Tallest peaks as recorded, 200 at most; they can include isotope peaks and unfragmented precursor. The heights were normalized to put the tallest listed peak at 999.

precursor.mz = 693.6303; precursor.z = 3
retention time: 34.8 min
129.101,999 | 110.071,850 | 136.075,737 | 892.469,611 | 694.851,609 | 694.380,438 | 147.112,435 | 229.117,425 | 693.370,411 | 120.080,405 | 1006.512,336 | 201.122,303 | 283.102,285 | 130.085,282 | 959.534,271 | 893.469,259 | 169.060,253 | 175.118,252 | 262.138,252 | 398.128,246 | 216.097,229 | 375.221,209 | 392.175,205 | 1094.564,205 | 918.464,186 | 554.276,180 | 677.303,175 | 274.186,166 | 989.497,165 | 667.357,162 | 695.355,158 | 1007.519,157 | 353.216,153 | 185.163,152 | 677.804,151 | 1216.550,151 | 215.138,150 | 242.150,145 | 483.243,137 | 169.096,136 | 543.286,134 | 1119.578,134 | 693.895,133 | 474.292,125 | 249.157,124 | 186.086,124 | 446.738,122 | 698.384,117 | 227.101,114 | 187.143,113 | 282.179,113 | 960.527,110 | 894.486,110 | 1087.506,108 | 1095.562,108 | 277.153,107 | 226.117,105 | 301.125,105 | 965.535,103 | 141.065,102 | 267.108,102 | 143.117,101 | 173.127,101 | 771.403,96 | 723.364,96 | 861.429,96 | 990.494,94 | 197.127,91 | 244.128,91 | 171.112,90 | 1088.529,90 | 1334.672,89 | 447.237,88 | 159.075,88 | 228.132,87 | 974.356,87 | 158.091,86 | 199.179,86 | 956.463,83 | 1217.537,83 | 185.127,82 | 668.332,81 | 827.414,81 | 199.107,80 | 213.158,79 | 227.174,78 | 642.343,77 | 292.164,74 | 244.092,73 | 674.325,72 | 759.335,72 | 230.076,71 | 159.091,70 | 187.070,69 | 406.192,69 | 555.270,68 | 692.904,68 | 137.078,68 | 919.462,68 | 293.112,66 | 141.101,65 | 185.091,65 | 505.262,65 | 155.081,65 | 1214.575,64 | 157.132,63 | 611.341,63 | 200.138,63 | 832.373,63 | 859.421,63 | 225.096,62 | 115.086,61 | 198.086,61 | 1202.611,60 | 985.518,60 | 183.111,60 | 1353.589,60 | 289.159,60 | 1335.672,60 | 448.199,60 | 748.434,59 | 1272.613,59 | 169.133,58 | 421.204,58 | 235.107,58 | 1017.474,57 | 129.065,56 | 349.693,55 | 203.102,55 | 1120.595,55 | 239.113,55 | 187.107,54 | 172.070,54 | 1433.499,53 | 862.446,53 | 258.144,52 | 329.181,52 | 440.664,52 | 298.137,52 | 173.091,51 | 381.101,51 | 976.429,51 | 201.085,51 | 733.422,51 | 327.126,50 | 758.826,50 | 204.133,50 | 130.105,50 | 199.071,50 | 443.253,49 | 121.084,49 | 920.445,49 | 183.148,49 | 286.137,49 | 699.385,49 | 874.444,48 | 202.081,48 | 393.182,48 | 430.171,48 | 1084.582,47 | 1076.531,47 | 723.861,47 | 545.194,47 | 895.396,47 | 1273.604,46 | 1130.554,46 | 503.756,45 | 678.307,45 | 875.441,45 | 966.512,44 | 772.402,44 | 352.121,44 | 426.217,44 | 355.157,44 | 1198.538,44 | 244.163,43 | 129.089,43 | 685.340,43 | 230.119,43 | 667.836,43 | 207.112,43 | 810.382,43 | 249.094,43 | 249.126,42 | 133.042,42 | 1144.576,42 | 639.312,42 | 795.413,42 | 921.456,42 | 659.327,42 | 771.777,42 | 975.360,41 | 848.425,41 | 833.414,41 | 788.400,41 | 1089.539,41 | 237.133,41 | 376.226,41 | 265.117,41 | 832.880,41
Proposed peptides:
  EGNDFYHEMEESHVLDK, probability 0.99
Calculated monoisotopic mass: 2077.8687 Da; Error: +0.2 ppm; Matched intensity: 31%; Cleavages seen: 14 of 16; Precursor neutral mass: 2077.869 Da; Residues whose order the peaks leave open: E1-G2, N3-D4
Annotated peaks: immonium H at 110.07 | immonium F at 120.08 | immonium F iso1 at 121.08 | y1-H2O at 129.10 | y1-NH3 at 130.09 | y1-H2O iso1 at 130.11 | immonium Y at 136.08 | immonium Y iso1 at 137.08 | y1 at 147.11 | a2 at 159.08 | b2-H2O at 169.06 | b2 at 187.07 | y2-H2O at 244.13 | y2 at 262.14 | b3-H2O at 283.10 | y6²⁺ at 349.69 | y3 at 375.22 | y3 iso1 at 376.23 | b4-H2O at 398.13 | internal YHE at 430.17 | y4 at 474.29 | b5-H2O at 545.19 | y5 at 611.34 | y11²⁺ at 677.30 | y11²⁺ iso1 at 677.80 | y11²⁺ iso2 at 678.31 | y6 at 698.38 | y6 iso1 at 699.39 | y12²⁺ at 758.83 | y7-NH3 at 810.38 | y7 at 827.41 | y13²⁺ at 832.37 | y13²⁺ iso1 at 832.88 | y8 at 956.46 | b8-H2O at 974.36 | b8-H2O iso1 at 975.36 | y9 at 1087.51 | y10-H2O at 1198.54 | y10 at 1216.55 | y11 at 1353.59

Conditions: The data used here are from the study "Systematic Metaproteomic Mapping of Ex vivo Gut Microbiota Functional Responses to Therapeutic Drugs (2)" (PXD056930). Sample conditions: organism: human gut metagenome; material: feces (ex vivo cultured gut microbiota). Digested with trypsin. Mass spectrometer Orbitrap Exploris 480, fragmentation HCD.